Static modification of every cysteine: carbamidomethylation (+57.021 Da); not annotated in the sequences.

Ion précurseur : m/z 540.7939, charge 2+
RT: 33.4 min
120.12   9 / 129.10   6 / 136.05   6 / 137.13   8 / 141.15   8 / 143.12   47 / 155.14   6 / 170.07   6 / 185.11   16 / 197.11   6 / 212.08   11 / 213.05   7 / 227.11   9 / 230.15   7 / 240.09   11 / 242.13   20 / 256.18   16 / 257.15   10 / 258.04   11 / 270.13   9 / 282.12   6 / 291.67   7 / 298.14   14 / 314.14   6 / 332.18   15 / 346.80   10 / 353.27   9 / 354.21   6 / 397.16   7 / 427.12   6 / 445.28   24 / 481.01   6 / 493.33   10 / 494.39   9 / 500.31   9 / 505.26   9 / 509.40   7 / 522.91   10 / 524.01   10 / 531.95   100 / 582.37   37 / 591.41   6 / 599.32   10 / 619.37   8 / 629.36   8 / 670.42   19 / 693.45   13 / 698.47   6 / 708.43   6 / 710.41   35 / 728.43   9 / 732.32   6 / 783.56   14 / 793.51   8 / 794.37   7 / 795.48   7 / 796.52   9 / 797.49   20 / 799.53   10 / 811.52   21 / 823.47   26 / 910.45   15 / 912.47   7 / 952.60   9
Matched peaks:
185.11	y1 +R[+10.0083]
332.18	y2 +F
445.28	y3 +L
582.37	y4 +H
291.67	y4^2
710.41	y5 +Q
823.47	y6 +I
952.60	y7 +E
258.04	b2 +QE
314.14	y2-18
240.09	b2-18
353.27	b3-18
619.37	b5-17
732.32	b6-17
230.15	a2
531.95	precursor-18^2
120.12	F immonium
ID: QEIQHLFR[+10.0083], probability 0.99
Mods: a heavy SILAC label on R8
Elemental formula: C42[13C]6H75N11[15N]4O13
Precursor mass error: -1.8 ppm
Explained intensity: 41%
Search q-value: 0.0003
Precursor neutral mass: 1079.573 Da
Order not shown by the fragments: none

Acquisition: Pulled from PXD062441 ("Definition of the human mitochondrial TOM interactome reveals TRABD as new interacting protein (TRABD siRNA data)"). The sample was obtained from Homo sapiens. The sample: strain: HEK293 Flp-In T-REx; material: whole cell lysate; medium: SILAC DMEM high glucose with 10% dialyzed FBS; time: 72 h after siRNA transfection; silac mix: TRABD siRNA versus non-targeting siRNA. Peptides were produced with trypsin as the protease. Acquired on Orbitrap Ascend with HCD. Fragments were measured at unit resolution, so match them within 0.5 m/z.